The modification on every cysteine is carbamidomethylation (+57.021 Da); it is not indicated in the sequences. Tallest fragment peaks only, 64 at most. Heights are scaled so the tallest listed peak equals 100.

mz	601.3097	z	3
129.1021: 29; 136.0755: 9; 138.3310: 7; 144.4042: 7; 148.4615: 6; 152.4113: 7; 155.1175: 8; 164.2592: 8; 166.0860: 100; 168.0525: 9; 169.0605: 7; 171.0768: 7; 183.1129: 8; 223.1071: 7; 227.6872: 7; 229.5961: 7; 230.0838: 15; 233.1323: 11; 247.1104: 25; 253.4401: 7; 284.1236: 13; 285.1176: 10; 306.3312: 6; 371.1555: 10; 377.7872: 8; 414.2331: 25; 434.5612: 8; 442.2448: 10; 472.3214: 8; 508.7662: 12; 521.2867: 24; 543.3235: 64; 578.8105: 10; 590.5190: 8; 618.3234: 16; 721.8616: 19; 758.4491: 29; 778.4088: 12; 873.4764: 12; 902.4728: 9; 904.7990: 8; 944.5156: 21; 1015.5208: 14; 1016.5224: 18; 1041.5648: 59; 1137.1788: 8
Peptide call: VM[Oxidation]LGETNPADSKPGTIR, 0.90
Mods: oxidation on M2
Formula: C75H128N22O27S
Monoisotopic mass: 1800.9040 Da
Precursor error: +1.8 ppm
Bonds covered: 7 of 16
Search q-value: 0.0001
Protein match: Nucleoside diphosphate kinase (LOC115571334, A0A671VSM6)
Organism: Sparus aurata
Measured neutral mass: 1800.907 Da
Order not fixed by the main ion series: V1-M2, G4-N7, S11-K12, P13-R17
Peak annotations: 543.3235 y5, 1041.5648 y10, 758.4491 y7, 247.1104 b2, 521.2867 y10++, 944.5156 y9, 721.8616 y14++, 284.1236 int(PAD), 778.4088 y15++, 873.4764 y8, 371.1555 int(PADS), 183.1129 b2-CH4SO

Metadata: Sample species: Sparus aurata. Experimental condition: material: liver; trial: net handling; time: 45 days. The protein sample was treated with trypsin for digestion. Instrument | Q Exactive.